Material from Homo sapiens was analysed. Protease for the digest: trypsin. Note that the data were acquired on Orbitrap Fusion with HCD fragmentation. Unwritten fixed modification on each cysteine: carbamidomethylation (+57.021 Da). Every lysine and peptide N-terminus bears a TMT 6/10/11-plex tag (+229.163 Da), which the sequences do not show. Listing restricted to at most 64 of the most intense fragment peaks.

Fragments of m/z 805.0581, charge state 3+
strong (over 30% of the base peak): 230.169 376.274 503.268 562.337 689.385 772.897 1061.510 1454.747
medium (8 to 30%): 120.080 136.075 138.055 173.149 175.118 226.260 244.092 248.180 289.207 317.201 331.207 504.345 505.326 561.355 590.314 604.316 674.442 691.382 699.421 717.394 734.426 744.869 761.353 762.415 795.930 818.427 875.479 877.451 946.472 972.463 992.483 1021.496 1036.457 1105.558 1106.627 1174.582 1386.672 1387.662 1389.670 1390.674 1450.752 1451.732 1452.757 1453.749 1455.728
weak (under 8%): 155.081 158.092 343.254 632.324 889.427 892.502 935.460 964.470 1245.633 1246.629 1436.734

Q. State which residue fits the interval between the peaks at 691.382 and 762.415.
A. Observed difference: 71.033. Matching residue: alanine (A). Residue mass: 71.037.

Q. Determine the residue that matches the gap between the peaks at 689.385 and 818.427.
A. The separation is 129.042, consistent with glutamate (E) at residue mass 129.043.

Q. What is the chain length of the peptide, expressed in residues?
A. The peptide has 18 residues.

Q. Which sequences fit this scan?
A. LCSVEQDLAM(ox)GSDAEGEK
Confidence: 99%

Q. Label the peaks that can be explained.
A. 376.274 [y1], 562.337 [y3], 691.382 [y4], 762.415 [y5], 877.451 [y6], 964.470 [y7], 1021.496 [y8], 343.254 [b1], 590.314 [b3], 689.385 [b4], 818.427 [b5], 946.472 [b6], 1061.510 [b7], 1174.582 [b8], 1245.633 [b9], 230.169 [cleaved tag], 1246.629 [b9 isotope]

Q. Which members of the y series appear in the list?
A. y1, y3, y4, y5, y6, y7 and y8.

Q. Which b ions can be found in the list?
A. b1, b3, b4, b5, b6, b7, b8 and b9.

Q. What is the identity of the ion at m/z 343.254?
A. Assignment for m/z 343.254: b1, i.e. the first residue (L), charge 1+.

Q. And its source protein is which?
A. Syntaxin-binding protein 2 (STXBP2, Q15833), residues 364 to 381.